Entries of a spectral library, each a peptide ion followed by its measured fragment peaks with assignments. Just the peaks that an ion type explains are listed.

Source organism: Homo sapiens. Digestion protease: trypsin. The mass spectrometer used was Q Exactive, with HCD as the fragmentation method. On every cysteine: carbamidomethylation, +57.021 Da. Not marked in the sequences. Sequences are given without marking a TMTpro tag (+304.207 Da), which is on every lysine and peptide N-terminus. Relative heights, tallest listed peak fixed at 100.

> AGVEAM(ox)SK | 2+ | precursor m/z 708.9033
305.21 -> 41 "cleaved tag"
348.26 -> 28 "a1+"
376.25 -> 47 "b1+"
433.27 -> 40 "b2+"
451.32 -> 47 "y1+"
504.35 -> 41 "a3+"
532.34 -> 40 "b3+"
538.35 -> 38 "y2+"
621.39 -> 26 "y3-CH4SO+"
633.39 -> 19 "a4+"
661.38 -> 60 "b4+"
676.90 -> 100 "prec-CH4SO++"
692.43 -> 33 "y4-CH4SO+"
732.42 -> 30 "b5+"
815.46 -> 17 "b6-CH4SO+"
821.47 -> 19 "y5-CH4SO+"
885.47 -> 7 "y5+"
902.49 -> 9 "b7-CH4SO+"
977.56 -> 18 "y7-CH4SO+"
Assignment confidence: secure, 99%

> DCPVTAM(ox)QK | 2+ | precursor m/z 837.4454
101.07 -> 30 "imm Q"
305.21 -> 84 "cleaved tag"
420.24 -> 100 "b1+"
451.32 -> 93 "y1+"
552.28 -> 35 "a2+"
579.38 -> 30 "y2+"
580.27 -> 55 "b2+"
662.42 -> 40 "y3-CH4SO+"
733.45 -> 27 "y4-CH4SO+"
748.40 -> 29 "a4+"
776.39 -> 36 "b4+"
805.45 -> 42 "prec-CH4SO++"
834.50 -> 42 "y5-CH4SO+"
877.44 -> 29 "b5+"
930.47 -> 22 "b6-H2O+"
948.48 -> 29 "b6+"
1030.62 -> 25 "y7-CH4SO+"
Assignment confidence: secure, 99%

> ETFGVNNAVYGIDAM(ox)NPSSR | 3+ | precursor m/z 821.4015
120.08 -> 16 "imm F"
136.08 -> 28 "imm Y"
158.09 -> 8 "y1-NH3+"
175.12 -> 14 "y1+"
229.09 -> 25 "int. NN"
300.13 -> 13 "int. NNA"
305.21 -> 8 "cleaved tag"
429.21 -> 14 "y4-NH3+"
434.26 -> 22 "b1+"
446.24 -> 28 "y4+"
535.30 -> 26 "b2+"
560.28 -> 17 "y5+"
643.31 -> 8 "y6-CH4SO+"
654.38 -> 8 "a3+"
682.37 -> 33 "b3+"
714.35 -> 40 "y7-CH4SO+"
739.39 -> 100 "b4+"
778.35 -> 14 "y7+"
810.47 -> 14 "a5+"
829.38 -> 25 "y8-CH4SO+"
838.46 -> 55 "b5+"
893.38 -> 16 "y8+"
952.50 -> 22 "b6+"
999.48 -> 35 "y10-CH4SO+"
1063.48 -> 15 "y10+"
1066.55 -> 10 "b7+"
1137.58 -> 10 "b8+"
1162.55 -> 48 "y11-CH4SO+"
1226.55 -> 12 "y11+"
1261.62 -> 12 "y12-CH4SO+"
Assignment confidence: secure, 99%

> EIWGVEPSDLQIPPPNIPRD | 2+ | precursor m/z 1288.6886
212.10 -> 5 "int. PN"
305.21 -> 11 "cleaved tag"
370.17 -> 9 "y3-NH3+"
387.20 -> 13 "y3+"
406.21 -> 5 "int. PPPN"
406.26 -> 12 "a1+"
422.24 -> 6 "int. PPNI"
434.26 -> 79 "b1+"
500.28 -> 5 "y4+"
519.29 -> 16 "int. PPPNI"
519.35 -> 12 "a2+"
541.26 -> 6 "int. PSDLQ"
547.34 -> 43 "b2+"
705.42 -> 11 "a3+"
711.38 -> 9 "y6+"
733.42 -> 19 "b3+"
790.44 -> 38 "b4+"
808.43 -> 17 "y7+"
861.51 -> 9 "a5+"
888.45 -> 29 "y8-NH3+"
889.52 -> 21 "b5+"
905.48 -> 100 "y8+"
1018.55 -> 37 "b6+"
1259.71 -> 43 "y11+"
1317.66 -> 8 "b9+"
1687.86 -> 9 "y15+"
1843.95 -> 11 "y17+"
2030.04 -> 8 "y18+"
Assignment confidence: secure, 98%

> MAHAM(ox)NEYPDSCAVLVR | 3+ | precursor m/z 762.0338
110.07 -> 100 "imm H"
136.08 -> 12 "imm Y"
175.12 -> 44 "y1+"
209.10 -> 10 "int. AH"
213.09 -> 9 "int. PD"
305.21 -> 11 "cleaved tag"
322.68 -> 85 "b3++"
358.20 -> 45 "b4++"
431.72 -> 23 "b5++"
436.25 -> 35 "b1+"
488.74 -> 18 "b6++"
507.29 -> 87 "b2+"
531.19 -> 13 "int. PDSCA"
553.26 -> 18 "b7++"
616.36 -> 17 "a3+"
630.25 -> 11 "int. PDSCAV"
644.35 -> 31 "b3+"
715.39 -> 12 "b4+"
804.44 -> 62 "y7+"
919.47 -> 17 "y8+"
1016.52 -> 83 "y9+"
1179.58 -> 19 "y10+"
Assignment confidence: secure, 99%

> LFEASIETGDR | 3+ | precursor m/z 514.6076
102.06 -> 37 "imm E"
120.08 -> 74 "imm F"
158.09 -> 19 "y1-NH3+"
175.12 -> 56 "y1+"
273.12 -> 10 "y2-NH3+"
305.21 -> 32 "cleaved tag"
347.17 -> 18 "y3+"
390.30 -> 26 "a1+"
418.30 -> 100 "b1+"
448.22 -> 50 "y4+"
559.25 -> 20 "y5-H2O+"
565.37 -> 64 "b2+"
577.26 -> 59 "y5+"
690.34 -> 17 "y6+"
694.41 -> 65 "b3+"
765.45 -> 18 "b4+"
777.37 -> 20 "y7+"
834.47 -> 22 "b5-H2O+"
Assignment confidence: secure, 99%